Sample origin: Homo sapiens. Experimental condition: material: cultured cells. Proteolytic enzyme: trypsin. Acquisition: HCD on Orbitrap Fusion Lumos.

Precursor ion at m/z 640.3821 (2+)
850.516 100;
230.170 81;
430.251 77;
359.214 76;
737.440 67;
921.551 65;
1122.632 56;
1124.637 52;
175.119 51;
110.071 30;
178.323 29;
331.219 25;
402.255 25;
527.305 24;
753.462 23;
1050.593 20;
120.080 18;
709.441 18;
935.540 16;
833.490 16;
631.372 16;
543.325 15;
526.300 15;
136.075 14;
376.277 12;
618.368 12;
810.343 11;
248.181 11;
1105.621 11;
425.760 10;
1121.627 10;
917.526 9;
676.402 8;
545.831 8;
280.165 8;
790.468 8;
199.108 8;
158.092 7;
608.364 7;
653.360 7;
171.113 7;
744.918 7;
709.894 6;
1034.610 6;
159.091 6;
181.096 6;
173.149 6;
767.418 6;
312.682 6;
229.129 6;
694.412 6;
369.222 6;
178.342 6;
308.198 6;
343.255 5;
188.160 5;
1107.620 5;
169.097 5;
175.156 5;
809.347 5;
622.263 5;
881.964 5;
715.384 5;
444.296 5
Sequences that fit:
#1 [+229.1629]-EAPPLPTVAR - 99%
PTMs: a TMT 6/10/11-plex tag on the N-terminus
Formula: C55[13C]4H99N14[15N]O16
Calculated mass: 1278.7499 Da
Mass error: -0.2 ppm
Intensity explained: 64%
Backbone bonds with an ion: 7 of 9
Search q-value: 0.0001
Source protein: Serine/threonine-protein phosphatase 6 regulatory subunit 2 (PPP6R2, O75170)
Neutral mass: 1278.750 Da
Fragment annotation: y8 850.52, tag ion 230.17, b2 430.25, b1 359.21, b5 737.44, y9 921.55, y1 175.12, a1 331.22, a2 402.26, b3 527.31, y7 753.46, a5 709.44, b7 935.54, y8-17 833.49, precursor-18^2 631.37, y5 543.33, y5-17 526.30, y8^2 425.76, b7-18 917.53, int(PT) 199.11, y1-17 158.09, int(VA) 171.11, b8 1034.61, int(PT-18) 181.10, y2-17 229.13, int(PPL) 308.20, int(AP) 169.10